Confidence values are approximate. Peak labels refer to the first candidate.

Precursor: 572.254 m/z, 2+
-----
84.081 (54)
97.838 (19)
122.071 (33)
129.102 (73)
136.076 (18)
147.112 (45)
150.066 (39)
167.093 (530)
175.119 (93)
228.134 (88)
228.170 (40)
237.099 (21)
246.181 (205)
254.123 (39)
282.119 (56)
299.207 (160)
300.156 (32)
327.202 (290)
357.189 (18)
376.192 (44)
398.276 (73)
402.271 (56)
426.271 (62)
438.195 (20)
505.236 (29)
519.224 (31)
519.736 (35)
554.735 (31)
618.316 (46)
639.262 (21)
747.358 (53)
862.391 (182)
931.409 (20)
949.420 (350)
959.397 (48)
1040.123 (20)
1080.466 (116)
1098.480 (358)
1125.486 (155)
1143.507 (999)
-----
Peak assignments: 175.119 y(1) +R; 376.192 y(3) +SN; 505.236 y(4) +E; 618.316 y(5) +I; 747.358 y(6) +E; 862.391 y(7) +D; 949.420 y(8) +S; 282.119 b(2) +H[Carbamidomethyl]S; 639.262 b(5) +DEI; 931.409 y(8)-H2O; 167.093 a(1); 254.123 a(2); 1143.507 precursor
Proposed peptides:
  H[Carbamidomethyl]SDEIESNR	70%
  [Carbamidomethyl]-HSDEIESNR	15%
Positional isomers that this scan does not fully resolve.

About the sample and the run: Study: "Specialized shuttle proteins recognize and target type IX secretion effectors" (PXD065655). Sample: Flavobacterium johnsoniae. Recorded for this sample: strain: CJ1827 (streptomycin-resistant derivative of ATCC 17061); material: cell lysate; medium: Casitone Yeast Extract (CYE); extract: anti-GFP co-immunoprecipitation after DSSO cross-linking. Proteolytic enzyme: trypsin. Data were collected on Q Exactive Plus. These are deconvoluted peaks, so an ion of higher charge, the precursor included, can appear at its 1+ m/z.